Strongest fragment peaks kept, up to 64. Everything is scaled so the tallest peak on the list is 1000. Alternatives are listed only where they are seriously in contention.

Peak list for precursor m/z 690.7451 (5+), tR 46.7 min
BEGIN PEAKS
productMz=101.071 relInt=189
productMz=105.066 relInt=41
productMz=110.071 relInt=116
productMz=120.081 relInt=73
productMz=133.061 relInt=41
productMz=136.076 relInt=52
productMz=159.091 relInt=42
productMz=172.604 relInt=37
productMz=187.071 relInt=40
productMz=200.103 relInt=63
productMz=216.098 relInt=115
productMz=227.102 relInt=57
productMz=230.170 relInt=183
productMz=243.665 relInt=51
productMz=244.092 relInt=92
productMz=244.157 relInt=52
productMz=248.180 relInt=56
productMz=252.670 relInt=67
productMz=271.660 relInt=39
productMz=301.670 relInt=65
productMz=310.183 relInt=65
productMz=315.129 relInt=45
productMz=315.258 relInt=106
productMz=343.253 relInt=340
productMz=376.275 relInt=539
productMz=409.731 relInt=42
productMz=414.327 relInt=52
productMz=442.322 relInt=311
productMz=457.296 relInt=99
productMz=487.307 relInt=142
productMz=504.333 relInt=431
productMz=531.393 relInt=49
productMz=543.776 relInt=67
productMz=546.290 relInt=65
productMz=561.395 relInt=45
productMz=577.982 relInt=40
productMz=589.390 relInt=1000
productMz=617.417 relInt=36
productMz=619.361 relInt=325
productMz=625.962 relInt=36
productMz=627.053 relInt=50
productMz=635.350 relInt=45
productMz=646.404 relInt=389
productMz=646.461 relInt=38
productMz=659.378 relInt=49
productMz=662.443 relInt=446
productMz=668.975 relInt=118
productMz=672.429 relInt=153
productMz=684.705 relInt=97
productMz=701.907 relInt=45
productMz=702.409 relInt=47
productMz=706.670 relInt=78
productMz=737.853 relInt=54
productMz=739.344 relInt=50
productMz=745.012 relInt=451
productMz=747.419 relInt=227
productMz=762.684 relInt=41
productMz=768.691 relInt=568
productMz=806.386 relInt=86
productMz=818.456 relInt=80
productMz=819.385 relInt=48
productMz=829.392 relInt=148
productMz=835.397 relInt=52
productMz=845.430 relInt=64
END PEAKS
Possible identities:
* [+229.1629]-MEPLRDDMWAYHTELDALSQAGADQK[+229.1629], very high
Modified residues: a TMT 6/10/11-plex tag on the N-terminus and a TMT 6/10/11-plex tag on K26
Monoisotopic mass: 3448.6797 Da
Error: +2.7 ppm
Share of listed intensity explained: 53%
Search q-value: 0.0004
Observed mass: 3448.689 Da
Interpreted peaks:
- y1, 376.275
- y2, 504.333
- y2^2, 252.670
- y3, 619.361
- y3^2, 310.183
- y5, 747.419
- y6, 818.456
- y6^2, 409.731
- b7^2, 543.776
- b10^2, 737.853
- b11^2, 819.385
- b13^3, 625.962
- b14^3, 668.975
- b15^3, 706.670
- b16^3, 745.012
- b17^3, 768.691
- b18^3, 806.386
- b19^3, 835.397
- y2-17, 487.307
- y2-17^2, 244.157
- y3-17^2, 301.670
- internal DA, 187.071
- internal QA, 200.103
- internal SQ, 216.098
- internal EP, 227.102
- internal DQ, 244.092
- internal ADQ, 315.129
- Imm-Q, 101.071
- Imm-H, 110.071
- Imm-Y, 136.076
- Imm-W, 159.091
- intact tag, 230.170

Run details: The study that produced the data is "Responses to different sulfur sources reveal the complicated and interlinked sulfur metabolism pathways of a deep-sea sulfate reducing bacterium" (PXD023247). Biological source: Oceanidesulfovibrio marinus. The sample: run type: fraction series; strain: CS1; material: cells. The enzyme used for digestion was trypsin. Instrument: Q Exactive Plus; fragmentation: HCD.